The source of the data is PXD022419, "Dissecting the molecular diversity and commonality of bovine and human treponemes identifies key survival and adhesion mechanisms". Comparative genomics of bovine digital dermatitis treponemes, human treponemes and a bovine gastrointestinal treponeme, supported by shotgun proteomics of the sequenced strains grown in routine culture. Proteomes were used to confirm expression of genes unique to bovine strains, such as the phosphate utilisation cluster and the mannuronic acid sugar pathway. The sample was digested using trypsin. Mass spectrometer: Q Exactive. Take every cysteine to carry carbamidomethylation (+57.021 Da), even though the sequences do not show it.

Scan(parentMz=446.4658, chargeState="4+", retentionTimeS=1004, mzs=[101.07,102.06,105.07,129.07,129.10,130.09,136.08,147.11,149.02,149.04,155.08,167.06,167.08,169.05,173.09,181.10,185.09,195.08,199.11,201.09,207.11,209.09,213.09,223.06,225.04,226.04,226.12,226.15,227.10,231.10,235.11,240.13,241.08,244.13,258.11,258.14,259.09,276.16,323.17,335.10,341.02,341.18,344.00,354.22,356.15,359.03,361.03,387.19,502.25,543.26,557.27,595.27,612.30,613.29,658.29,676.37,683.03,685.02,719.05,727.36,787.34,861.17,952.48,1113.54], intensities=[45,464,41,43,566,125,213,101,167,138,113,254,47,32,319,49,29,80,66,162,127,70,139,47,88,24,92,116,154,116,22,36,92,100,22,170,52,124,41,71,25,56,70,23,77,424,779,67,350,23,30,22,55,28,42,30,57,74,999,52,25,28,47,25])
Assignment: AEEPDKPKQEEPEEK (highly likely)
PTMs: none; Monoisotopic mass: 1781.8319 Da; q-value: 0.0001; Precursor neutral mass: 1781.834 Da
Matched peaks:
ion	m/z
y1-H2O	129.10
E immonium	102.06
y4	502.25
a2	173.09
y2-H2O	258.14
b2	201.09
y1-NH3	130.09
y2	276.16
y1	147.11
y3-H2O	387.19
y12(2+)	727.36
Q immonium	101.07
y9(2+)	557.27
y5-H2O	613.29
y9	1113.54